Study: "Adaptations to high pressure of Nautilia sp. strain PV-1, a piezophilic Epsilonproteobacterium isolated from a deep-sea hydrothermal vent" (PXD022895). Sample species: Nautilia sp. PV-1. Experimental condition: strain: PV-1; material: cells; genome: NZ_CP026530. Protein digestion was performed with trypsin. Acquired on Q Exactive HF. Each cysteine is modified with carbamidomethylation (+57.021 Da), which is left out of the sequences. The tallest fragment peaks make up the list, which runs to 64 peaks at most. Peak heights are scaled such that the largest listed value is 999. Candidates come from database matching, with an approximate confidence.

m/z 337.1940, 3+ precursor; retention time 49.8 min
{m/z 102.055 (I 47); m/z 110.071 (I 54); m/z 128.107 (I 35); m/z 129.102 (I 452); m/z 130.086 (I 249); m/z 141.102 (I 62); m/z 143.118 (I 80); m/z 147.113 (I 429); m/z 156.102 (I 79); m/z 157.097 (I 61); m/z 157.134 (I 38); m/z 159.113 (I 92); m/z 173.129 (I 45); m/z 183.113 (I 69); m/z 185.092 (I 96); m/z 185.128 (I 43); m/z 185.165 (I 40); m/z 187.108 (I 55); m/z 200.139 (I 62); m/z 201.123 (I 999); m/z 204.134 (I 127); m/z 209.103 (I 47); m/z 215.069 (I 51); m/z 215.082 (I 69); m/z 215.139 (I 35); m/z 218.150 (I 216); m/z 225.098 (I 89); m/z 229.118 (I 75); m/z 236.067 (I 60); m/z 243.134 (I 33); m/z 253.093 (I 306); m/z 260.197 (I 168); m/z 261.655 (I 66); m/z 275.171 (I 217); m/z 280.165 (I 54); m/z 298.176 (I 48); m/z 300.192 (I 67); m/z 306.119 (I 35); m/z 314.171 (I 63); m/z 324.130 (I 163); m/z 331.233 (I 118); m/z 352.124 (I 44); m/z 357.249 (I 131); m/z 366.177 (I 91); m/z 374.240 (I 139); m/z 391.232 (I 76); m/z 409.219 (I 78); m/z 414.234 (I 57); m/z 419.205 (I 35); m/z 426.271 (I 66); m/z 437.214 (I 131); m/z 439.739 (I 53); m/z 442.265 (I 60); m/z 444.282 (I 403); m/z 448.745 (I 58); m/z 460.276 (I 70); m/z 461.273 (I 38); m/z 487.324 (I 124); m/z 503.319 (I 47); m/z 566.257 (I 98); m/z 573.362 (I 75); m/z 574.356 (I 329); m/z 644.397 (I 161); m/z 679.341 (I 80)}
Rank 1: IDHAIELAK - very strong, 99%
Mods: none; Precursor mass error: -0.2 ppm; Measured neutral mass: 1008.560 Da; Residues whose order the peaks leave open: none
Fragment assignments:
{m/z 102.055 (I 47) [Imm-E]; m/z 110.071 (I 54) [Imm-H]; m/z 128.107 (I 35) [?]; m/z 129.102 (I 452) [y1-H2O]; m/z 130.086 (I 249) [y1-NH3]; m/z 141.102 (I 62) [?]; m/z 143.118 (I 80) [?]; m/z 147.113 (I 429) [y1]; m/z 156.102 (I 79) [?]; m/z 157.097 (I 61) [?]; m/z 157.134 (I 38) [?]; m/z 159.113 (I 92) [?]; m/z 173.129 (I 45) [?]; m/z 183.113 (I 69) [?]; m/z 185.092 (I 96) [?]; m/z 185.128 (I 43) [?]; m/z 185.165 (I 40) [?]; m/z 187.108 (I 55) [?]; m/z 200.139 (I 62) [y2-H2O]; m/z 201.123 (I 999) [a2]; m/z 204.134 (I 127) [?]; m/z 209.103 (I 47) [?]; m/z 215.069 (I 51) [?]; m/z 215.082 (I 69) [?]; m/z 215.139 (I 35) [?]; m/z 218.150 (I 216) [y2]; m/z 225.098 (I 89) [?]; m/z 229.118 (I 75) [b2]; m/z 236.067 (I 60) [?]; m/z 243.134 (I 33) [?]; m/z 253.093 (I 306) [?]; m/z 260.197 (I 168) [?]; m/z 261.655 (I 66) [?]; m/z 275.171 (I 217) [?]; m/z 280.165 (I 54) [?]; m/z 298.176 (I 48) [?]; m/z 300.192 (I 67) [?]; m/z 306.119 (I 35) [?]; m/z 314.171 (I 63) [int AIE]; m/z 324.130 (I 163) [int DHA]; m/z 331.233 (I 118) [y3]; m/z 352.124 (I 44) [?]; m/z 357.249 (I 131) [?]; m/z 366.177 (I 91) [b3]; m/z 374.240 (I 139) [?]; m/z 391.232 (I 76) [y7++]; m/z 409.219 (I 78) [a4]; m/z 414.234 (I 57) [?]; m/z 419.205 (I 35) [b4-H2O]; m/z 426.271 (I 66) [?]; m/z 437.214 (I 131) [b4]; m/z 439.739 (I 53) [y8-H2O++]; m/z 442.265 (I 60) [y4-H2O]; m/z 444.282 (I 403) [?]; m/z 448.745 (I 58) [y8++]; m/z 460.276 (I 70) [y4]; m/z 461.273 (I 38) [?]; m/z 487.324 (I 124) [?]; m/z 503.319 (I 47) [?]; m/z 566.257 (I 98) [?]; m/z 573.362 (I 75) [y5]; m/z 574.356 (I 329) [?]; m/z 644.397 (I 161) [y6]; m/z 679.341 (I 80) [b6]}